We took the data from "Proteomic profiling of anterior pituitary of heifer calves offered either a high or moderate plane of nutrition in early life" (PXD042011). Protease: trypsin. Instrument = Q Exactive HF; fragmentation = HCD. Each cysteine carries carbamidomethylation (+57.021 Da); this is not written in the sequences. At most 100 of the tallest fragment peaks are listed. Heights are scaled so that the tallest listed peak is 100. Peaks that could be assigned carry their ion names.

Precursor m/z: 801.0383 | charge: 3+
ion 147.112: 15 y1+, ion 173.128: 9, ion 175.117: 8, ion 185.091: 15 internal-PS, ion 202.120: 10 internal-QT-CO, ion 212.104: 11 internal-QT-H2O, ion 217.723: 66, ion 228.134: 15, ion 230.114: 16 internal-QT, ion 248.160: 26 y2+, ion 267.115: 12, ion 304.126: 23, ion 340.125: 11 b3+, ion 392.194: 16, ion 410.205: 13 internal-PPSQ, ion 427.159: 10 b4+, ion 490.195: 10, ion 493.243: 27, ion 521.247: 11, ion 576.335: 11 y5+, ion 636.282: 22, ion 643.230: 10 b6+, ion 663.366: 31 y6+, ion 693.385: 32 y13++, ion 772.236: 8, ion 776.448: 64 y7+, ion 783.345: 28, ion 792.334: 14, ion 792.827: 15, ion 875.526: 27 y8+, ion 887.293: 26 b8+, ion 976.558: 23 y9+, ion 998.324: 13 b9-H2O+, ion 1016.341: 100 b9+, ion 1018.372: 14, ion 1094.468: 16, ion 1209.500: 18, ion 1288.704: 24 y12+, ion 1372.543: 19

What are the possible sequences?
DSHSSEEDEPPSQTVLSQTVTK
Estimated probability: 99%